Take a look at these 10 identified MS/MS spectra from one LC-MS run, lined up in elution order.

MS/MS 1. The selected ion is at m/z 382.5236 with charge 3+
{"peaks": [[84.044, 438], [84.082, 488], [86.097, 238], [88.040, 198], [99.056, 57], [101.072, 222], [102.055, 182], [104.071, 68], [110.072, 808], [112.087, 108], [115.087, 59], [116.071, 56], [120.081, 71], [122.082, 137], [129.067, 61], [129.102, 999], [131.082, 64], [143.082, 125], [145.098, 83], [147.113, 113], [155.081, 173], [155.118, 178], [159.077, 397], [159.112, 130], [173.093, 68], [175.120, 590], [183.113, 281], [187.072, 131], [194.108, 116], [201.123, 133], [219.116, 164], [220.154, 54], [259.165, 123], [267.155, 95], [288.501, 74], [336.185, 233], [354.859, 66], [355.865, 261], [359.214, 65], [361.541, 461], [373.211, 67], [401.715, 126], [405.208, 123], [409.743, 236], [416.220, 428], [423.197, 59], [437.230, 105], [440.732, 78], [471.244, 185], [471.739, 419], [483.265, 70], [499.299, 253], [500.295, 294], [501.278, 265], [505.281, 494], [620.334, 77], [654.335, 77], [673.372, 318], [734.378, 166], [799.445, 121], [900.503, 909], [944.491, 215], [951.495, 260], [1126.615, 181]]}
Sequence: DAQPNSKTER
Chance of being right: 99%
Not ruled out: nothing close
PTMs: none
Protein match: Rho GTPase-activating protein 21 (ARHGAP21, Q5T5U3)
Explained peaks: imm E-H2O = 84.04; imm K-NH3 = 84.08; a1+ = 88.04; imm Q = 101.07; imm E = 102.06; imm R-NH3 = 112.09; a2+ = 159.08; y1+ = 175.12; b2+ = 187.07; y4++ = 267.16; y3+ = 405.21; y7++ = 416.22; y8-H2O++ = 471.24; y8-NH3++ = 471.74; y5+ = 620.33; y6+ = 734.38

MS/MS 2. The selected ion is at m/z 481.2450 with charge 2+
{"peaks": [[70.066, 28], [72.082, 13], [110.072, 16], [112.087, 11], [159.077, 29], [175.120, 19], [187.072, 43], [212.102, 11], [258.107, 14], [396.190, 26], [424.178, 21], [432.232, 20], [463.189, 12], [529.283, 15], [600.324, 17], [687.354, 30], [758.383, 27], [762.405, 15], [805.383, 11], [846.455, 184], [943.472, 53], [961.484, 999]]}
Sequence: DAASAARGSR
Chance of being right: 90%
Not ruled out: nothing close
PTMs: none
Protein match: EKC/KEOPS complex subunit LAGE3 (LAGE3, Q14657)
Explained peaks: imm R-NH3 = 112.09; a2+ = 159.08; y1+ = 175.12; b2+ = 187.07; b3+ = 258.11; y5-NH3+ = 529.28; y6-NH3+ = 600.32; y7-NH3+ = 687.35; y8-NH3+ = 758.38; y9+ = 846.46; prec+ = 961.48

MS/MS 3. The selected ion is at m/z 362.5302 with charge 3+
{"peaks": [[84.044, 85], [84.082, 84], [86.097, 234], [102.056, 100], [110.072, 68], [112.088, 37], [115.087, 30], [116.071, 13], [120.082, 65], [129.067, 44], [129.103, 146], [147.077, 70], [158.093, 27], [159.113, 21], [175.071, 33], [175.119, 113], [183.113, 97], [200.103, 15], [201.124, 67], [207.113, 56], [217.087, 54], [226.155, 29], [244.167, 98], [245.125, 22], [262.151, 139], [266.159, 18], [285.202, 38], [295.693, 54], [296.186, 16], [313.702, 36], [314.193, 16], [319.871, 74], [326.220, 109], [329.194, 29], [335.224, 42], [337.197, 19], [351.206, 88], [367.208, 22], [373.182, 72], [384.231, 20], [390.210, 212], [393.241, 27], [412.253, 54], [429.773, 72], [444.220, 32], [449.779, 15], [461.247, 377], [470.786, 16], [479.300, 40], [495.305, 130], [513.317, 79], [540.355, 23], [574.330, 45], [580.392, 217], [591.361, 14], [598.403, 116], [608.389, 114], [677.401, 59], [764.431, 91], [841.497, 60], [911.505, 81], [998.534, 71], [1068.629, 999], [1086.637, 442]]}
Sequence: SSFSHKPAPK
Chance of being right: 90%
Not ruled out: nothing close
PTMs: none
Protein match: Zinc finger MYM-type protein 2 (ZMYM2, Q9UBW7)
Explained peaks: imm K-NH3 = 84.08; imm H = 110.07; imm F = 120.08; y1-H2O+ = 129.10; a2+ = 147.08; b2+ = 175.07; y2-H2O+ = 226.16; y2+ = 244.17; y4+ = 412.25; y5+ = 540.36; y6+ = 677.40; y7+ = 764.43; y8+ = 911.51; y9+ = 998.53

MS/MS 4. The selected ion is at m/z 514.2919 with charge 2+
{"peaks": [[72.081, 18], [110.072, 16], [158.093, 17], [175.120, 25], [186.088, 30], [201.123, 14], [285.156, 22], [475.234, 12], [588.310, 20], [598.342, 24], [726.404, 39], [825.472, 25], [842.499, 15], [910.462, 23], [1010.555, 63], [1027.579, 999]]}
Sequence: NAVQGVRQR
Chance of being right: 90%
Not ruled out: nothing close
PTMs: none
Protein match: Nesprin-2 (SYNE2, Q8WXH0)
Explained peaks: imm V = 72.08; a2+ = 158.09; y1+ = 175.12; b2+ = 186.09; b3+ = 285.16; y5-NH3+ = 598.34; y6-NH3+ = 726.40; y7-NH3+ = 825.47; y7+ = 842.50; prec+ = 1027.58

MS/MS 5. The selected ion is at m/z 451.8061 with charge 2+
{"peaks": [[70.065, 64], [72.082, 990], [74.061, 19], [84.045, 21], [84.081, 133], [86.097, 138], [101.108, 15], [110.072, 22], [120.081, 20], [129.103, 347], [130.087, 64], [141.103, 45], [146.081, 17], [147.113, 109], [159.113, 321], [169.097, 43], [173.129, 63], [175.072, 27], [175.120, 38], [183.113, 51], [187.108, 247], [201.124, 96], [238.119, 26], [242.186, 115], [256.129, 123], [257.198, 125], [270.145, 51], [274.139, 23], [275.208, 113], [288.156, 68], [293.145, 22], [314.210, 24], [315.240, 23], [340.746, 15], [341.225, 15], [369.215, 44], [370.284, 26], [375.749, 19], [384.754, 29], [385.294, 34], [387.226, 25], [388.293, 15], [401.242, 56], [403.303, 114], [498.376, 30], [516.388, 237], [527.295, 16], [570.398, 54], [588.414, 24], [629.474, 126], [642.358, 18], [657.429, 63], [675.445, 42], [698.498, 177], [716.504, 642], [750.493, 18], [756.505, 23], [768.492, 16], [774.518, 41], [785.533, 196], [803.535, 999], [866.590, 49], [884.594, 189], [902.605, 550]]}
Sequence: VSSIIKKK
Chance of being right: 99%
Not ruled out: nothing close
PTMs: none
Protein match: ADP-ribosylation factor GTPase-activating protein 3 (ARFGAP3, Q9NP61)
Explained peaks: imm V = 72.08; imm K-NH3 = 84.08; imm L/I = 86.10; imm K = 101.11; y1-H2O+ = 129.10; y1-NH3+ = 130.09; y1+ = 147.11; a2+ = 159.11; b2-H2O+ = 169.10; internal-SI-CO = 173.13; internal-SS = 175.07; internal-SI-H2O = 183.11; b2+ = 187.11; internal-SI = 201.12; internal-IK = 242.19; b3-H2O+ = 256.13; y2-H2O+ = 257.20; internal-SSI-H2O = 270.15; b3+ = 274.14; y2+ = 275.21; internal-SSI = 288.16; internal-SII = 314.21; y5++ = 315.24; b4-H2O+ = 369.22; internal-IKK = 370.28; y3-H2O+ = 385.29; b4+ = 387.23; internal-SSII = 401.24; y3+ = 403.30; y4-H2O+ = 498.38; y4+ = 516.39; y5+ = 629.47; y6-H2O+ = 698.50; y6+ = 716.50; b7+ = 756.51; y7-H2O+ = 785.53; y7+ = 803.54; prec+ = 902.61

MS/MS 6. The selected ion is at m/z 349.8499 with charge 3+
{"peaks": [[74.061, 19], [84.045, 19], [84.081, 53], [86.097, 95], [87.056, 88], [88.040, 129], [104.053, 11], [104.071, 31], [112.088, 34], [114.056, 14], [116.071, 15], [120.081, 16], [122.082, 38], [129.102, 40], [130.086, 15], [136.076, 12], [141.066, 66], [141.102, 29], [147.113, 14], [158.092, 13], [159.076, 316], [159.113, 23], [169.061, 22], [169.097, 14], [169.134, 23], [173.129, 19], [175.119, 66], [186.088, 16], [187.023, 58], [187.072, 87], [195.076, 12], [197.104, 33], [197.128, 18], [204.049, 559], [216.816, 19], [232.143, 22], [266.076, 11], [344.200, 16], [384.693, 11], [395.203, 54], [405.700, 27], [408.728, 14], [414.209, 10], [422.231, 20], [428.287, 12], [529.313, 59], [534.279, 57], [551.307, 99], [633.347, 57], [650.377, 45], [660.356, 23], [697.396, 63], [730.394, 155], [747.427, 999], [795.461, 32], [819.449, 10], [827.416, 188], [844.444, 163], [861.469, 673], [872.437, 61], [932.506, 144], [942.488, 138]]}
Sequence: DANPVRYGR
Chance of being right: 99%
Not ruled out: nothing close
PTMs: none
Protein match: Midasin (MDN1, Q9NU22)
Explained peaks: imm N = 87.06; a1+ = 88.04; imm R-NH3 = 112.09; imm Y = 136.08; y1-NH3+ = 158.09; a2+ = 159.08; b2-H2O+ = 169.06; internal-PV-CO = 169.13; y1+ = 175.12; internal-AN = 186.09; b2+ = 187.07; internal-PV = 197.13; y2+ = 232.14; y3+ = 395.20; y4-NH3+ = 534.28; y4+ = 551.31; y5-NH3+ = 633.35; y5+ = 650.38; y6-NH3+ = 730.39; y6+ = 747.43; y7-NH3+ = 844.44; y7+ = 861.47; y8+ = 932.51

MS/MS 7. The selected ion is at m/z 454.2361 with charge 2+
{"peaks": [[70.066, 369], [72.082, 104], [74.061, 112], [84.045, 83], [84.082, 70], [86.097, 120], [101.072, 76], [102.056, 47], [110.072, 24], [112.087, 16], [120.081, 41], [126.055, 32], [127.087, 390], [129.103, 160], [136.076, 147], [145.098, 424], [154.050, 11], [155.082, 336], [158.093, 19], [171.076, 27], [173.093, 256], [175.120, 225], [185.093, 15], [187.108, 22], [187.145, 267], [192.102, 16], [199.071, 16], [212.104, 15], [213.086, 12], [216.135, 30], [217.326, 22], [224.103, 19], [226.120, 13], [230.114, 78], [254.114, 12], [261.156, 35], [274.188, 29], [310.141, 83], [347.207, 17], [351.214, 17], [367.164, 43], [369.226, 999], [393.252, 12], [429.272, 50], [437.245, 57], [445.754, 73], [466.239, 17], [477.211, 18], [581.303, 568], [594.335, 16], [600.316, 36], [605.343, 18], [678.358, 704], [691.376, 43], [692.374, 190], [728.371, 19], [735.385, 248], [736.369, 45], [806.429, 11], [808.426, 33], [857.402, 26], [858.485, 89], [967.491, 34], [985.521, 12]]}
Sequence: TAGPPDPPR
Chance of being right: 99%
Not ruled out: nothing close
PTMs: none
Protein match: Coiled-coil domain-containing protein 120 (CCDC120, Q96HB5)
Explained peaks: imm P = 70.07; a1+ = 74.06; imm R-NH3 = 112.09; a2+ = 145.10; b2-H2O+ = 155.08; y1-NH3+ = 158.09; b2+ = 173.09; y1+ = 175.12; internal-PD-CO = 185.09; b3-H2O+ = 212.10; internal-PD = 213.09; internal-AGP = 226.12; b3+ = 230.11; internal-PPD = 310.14; y3-H2O+ = 351.21; internal-GPPD = 367.16; y3+ = 369.23; y4-H2O+ = 466.24; y5+ = 581.30; y6+ = 678.36; y7+ = 735.39

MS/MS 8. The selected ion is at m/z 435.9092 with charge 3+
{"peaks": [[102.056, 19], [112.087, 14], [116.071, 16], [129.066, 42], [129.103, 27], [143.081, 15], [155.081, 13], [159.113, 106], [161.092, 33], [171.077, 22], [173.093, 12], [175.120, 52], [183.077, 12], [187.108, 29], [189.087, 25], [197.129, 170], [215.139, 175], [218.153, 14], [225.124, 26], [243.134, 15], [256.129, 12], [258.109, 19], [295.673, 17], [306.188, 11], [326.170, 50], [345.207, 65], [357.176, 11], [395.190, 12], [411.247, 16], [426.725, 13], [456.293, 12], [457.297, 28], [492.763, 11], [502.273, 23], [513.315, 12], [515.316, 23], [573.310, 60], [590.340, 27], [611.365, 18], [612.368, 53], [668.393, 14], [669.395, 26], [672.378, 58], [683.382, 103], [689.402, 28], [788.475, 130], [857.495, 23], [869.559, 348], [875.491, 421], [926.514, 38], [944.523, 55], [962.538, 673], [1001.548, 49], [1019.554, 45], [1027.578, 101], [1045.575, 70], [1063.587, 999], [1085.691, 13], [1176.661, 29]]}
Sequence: EITSSVVASRTR
Chance of being right: 99%
Not ruled out: nothing close
PTMs: none
Protein match: Oligophrenin-1 (OPHN1, O60890)
Explained peaks: a1+ = 102.06; imm R-NH3 = 112.09; internal-SV-CO = 159.11; internal-TS-CO = 161.09; internal-TS-H2O = 171.08; y1+ = 175.12; internal-SV = 187.11; internal-TS = 189.09; a2+ = 215.14; b2-H2O+ = 225.12; b2+ = 243.13; y5++ = 295.67; b3-H2O+ = 326.17; y6++ = 345.21; y4-NH3+ = 502.27; y5-NH3+ = 573.31; y5+ = 590.34; y6-NH3+ = 672.38; y6+ = 689.40; y7+ = 788.48; y8-H2O+ = 857.50; y9-H2O+ = 944.52; y9+ = 962.54; y10-H2O+ = 1045.58; y10+ = 1063.59; y11+ = 1176.66

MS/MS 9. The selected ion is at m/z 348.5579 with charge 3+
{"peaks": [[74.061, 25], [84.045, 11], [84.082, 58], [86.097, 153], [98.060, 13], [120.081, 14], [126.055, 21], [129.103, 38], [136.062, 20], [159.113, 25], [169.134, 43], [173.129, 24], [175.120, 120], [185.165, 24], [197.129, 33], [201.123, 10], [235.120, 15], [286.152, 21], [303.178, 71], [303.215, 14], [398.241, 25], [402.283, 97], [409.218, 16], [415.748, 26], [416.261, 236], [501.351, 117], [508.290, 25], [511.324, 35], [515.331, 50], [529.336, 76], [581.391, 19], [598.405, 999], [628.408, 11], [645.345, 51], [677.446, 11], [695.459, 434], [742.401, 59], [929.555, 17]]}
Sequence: KTVSLVLQR
Chance of being right: 99%
Not ruled out: nothing close
PTMs: none
Protein match: Acyl-CoA-binding domain-containing protein 6 (ACBD6, Q9BR61)
Explained peaks: imm T = 74.06; imm Q-NH3 = 84.05; imm K-NH3 = 84.08; imm L/I = 86.10; y1+ = 175.12; y2-NH3+ = 286.15; y2+ = 303.18; b4-H2O+ = 398.24; y3+ = 416.26; b5-H2O+ = 511.32; y4+ = 515.33; b5+ = 529.34; b6+ = 628.41

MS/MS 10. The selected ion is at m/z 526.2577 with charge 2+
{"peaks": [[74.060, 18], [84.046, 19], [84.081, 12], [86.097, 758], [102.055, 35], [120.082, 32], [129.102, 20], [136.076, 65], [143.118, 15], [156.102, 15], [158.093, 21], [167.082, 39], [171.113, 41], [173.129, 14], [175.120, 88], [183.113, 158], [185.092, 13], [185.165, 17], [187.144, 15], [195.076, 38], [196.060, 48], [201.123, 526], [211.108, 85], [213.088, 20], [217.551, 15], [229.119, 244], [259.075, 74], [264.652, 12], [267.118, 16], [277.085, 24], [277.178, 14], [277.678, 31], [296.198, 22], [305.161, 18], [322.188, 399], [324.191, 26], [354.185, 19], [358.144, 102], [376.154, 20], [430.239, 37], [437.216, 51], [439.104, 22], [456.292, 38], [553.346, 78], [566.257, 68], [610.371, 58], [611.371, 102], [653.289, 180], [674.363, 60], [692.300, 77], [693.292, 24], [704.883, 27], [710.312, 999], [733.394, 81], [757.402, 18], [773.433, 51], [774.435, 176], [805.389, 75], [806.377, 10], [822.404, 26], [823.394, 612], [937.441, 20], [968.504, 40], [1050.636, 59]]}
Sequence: EVIGSEDFR
Chance of being right: 99%
Not ruled out: nothing close
PTMs: none
Protein match: SEC14-like protein 1 (SEC14L1, Q92503)
Explained peaks: imm E-H2O = 84.05; imm L/I = 86.10; a1+ = 102.06; imm F = 120.08; internal-IG-CO = 143.12; y1-NH3+ = 158.09; internal-IG = 171.11; y1+ = 175.12; a2+ = 201.12; b2-H2O+ = 211.11; b2+ = 229.12; y2-NH3+ = 305.16; y2+ = 322.19; b3-H2O+ = 324.19; y3+ = 437.22; y4+ = 566.26; y5+ = 653.29; y6-H2O+ = 692.30; y6-NH3+ = 693.29; y6+ = 710.31; y7-H2O+ = 805.39; y7-NH3+ = 806.38; y7+ = 823.39

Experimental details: The biological source of the sample is Homo sapiens. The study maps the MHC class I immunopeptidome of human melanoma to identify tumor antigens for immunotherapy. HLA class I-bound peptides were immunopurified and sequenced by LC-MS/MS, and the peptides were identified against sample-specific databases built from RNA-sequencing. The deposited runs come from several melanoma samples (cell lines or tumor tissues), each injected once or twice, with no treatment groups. Conditions of this sample: extract: MHC class I immunoprecipitated peptides. The peptides went into the measurement without being digested by a protease. These spectra were measured on orbitrap.